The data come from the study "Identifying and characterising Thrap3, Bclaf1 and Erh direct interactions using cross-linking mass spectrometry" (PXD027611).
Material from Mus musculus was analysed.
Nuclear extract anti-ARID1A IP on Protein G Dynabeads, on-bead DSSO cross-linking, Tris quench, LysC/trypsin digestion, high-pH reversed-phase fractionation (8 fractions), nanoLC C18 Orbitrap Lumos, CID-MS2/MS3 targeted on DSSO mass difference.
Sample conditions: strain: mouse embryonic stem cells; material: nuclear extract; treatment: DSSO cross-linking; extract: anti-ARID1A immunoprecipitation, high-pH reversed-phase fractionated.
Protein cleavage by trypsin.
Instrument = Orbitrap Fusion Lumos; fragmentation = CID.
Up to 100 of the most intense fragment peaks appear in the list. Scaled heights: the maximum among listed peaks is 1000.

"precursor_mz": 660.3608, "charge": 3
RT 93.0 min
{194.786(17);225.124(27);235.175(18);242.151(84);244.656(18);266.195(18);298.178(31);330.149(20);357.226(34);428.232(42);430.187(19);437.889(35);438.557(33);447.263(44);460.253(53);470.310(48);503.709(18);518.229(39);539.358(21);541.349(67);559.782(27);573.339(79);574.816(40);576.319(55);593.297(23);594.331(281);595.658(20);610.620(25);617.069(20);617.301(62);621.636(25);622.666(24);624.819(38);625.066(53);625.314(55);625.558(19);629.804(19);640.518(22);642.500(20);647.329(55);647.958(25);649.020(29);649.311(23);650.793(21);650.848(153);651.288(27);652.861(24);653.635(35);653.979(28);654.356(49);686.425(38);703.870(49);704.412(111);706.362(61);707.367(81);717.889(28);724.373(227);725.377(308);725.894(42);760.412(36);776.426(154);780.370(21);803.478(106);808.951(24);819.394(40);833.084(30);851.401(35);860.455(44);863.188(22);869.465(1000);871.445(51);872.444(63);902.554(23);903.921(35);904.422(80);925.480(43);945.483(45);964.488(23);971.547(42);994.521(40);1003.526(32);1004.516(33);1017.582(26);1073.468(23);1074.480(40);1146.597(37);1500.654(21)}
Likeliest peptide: LQWTSTDGLGVLIISPTR, carrying a sodium ion in place of a proton (+21.982 Da) at an undetermined site, about even
Annotation: 225.124 is b2-NH3+, 242.151 is b2+, 298.178 is internal ISP, 428.232 is b3+, 460.253 is y4+, 573.339 is y5+, 622.666 is y17+++, 654.356 is precursor-H2O+++, 686.425 is y6+, 725.894 is y14++, 776.426 is y15++, 860.455 is y16-H2O++, 869.465 is y16++